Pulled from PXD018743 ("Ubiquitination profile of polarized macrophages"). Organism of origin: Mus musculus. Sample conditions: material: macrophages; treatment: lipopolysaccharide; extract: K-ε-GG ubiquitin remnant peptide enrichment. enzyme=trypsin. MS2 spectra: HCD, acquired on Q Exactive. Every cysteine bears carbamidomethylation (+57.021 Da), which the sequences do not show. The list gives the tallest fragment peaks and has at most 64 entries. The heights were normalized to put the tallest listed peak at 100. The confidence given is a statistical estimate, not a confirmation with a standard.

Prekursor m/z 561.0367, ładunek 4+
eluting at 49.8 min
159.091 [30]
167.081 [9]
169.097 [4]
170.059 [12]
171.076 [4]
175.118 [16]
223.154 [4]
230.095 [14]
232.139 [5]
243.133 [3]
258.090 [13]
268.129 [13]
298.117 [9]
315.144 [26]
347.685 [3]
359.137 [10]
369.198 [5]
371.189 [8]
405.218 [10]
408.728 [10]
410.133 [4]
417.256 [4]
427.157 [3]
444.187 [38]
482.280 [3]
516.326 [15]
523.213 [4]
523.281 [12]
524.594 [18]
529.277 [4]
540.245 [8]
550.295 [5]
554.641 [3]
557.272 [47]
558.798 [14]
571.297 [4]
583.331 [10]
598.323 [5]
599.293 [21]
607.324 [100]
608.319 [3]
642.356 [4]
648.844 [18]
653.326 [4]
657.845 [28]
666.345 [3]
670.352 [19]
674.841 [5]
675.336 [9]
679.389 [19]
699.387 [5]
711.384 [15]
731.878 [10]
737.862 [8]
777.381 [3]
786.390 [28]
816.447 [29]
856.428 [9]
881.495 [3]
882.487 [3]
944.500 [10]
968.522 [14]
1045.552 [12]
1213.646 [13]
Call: WQEIIPCTPATQHYVK[GG]R
Assignment confidence: 99%
Runners-up: none found
PTMs: a diglycine remnant of ubiquitin on K16 | Formula: C100H153N29O28S | Calculated monoisotopic mass: 2240.1161 Da | Intensity explained: 77% | Bond coverage: 15 of 16 | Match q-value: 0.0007 | Measured neutral mass: 2240.118 Da | Peptide ends: one end was not made by the enzyme | Order not fixed by the main ion series: W1-Q2
Assignments:
159.091 [30] = imm(W)
167.081 [9] = ?
169.097 [4] = internal PA
170.059 [12] = ?
171.076 [4] = ?
175.118 [16] = y1
223.154 [4] = ?
230.095 [14] = internal PC-CO
232.139 [5] = ?
243.133 [3] = internal EI
258.090 [13] = internal PC
268.129 [13] = ?
298.117 [9] = b2-NH3
315.144 [26] = b2
347.685 [3] = ?
359.137 [10] = internal PCT
369.198 [5] = ?
371.189 [8] = internal QEI
405.218 [10] = y9(3+)
408.728 [10] = y5(2+)
410.133 [4] = ?
417.256 [4] = y2
427.157 [3] = b3-NH3
444.187 [38] = b3
482.280 [3] = ?
516.326 [15] = y3
523.213 [4] = ?
523.281 [12] = y7(2+)
524.594 [18] = y12(3+)
529.277 [4] = a4
540.245 [8] = b4-NH3
550.295 [5] = ?
554.641 [3] = ?
557.272 [47] = b4
558.798 [14] = y8(2+)
571.297 [4] = ?
583.331 [10] = ?
598.323 [5] = y9-H2O(2+)
599.293 [21] = ?
607.324 [100] = y9(2+)
608.319 [3] = ?
642.356 [4] = a5
648.844 [18] = y10-H2O(2+)
653.326 [4] = b5-NH3
657.845 [28] = y10(2+)
666.345 [3] = ?
670.352 [19] = b5
674.841 [5] = ?
675.336 [9] = ?
679.389 [19] = y4
699.387 [5] = ?
711.384 [15] = ?
731.878 [10] = ?
737.862 [8] = y11(2+)
777.381 [3] = y12-H2O(2+)
786.390 [28] = y12(2+)
816.447 [29] = y5
856.428 [9] = ?
881.495 [3] = ?
882.487 [3] = ?
944.500 [10] = y6
968.522 [14] = ?
1045.552 [12] = y7
1213.646 [13] = y9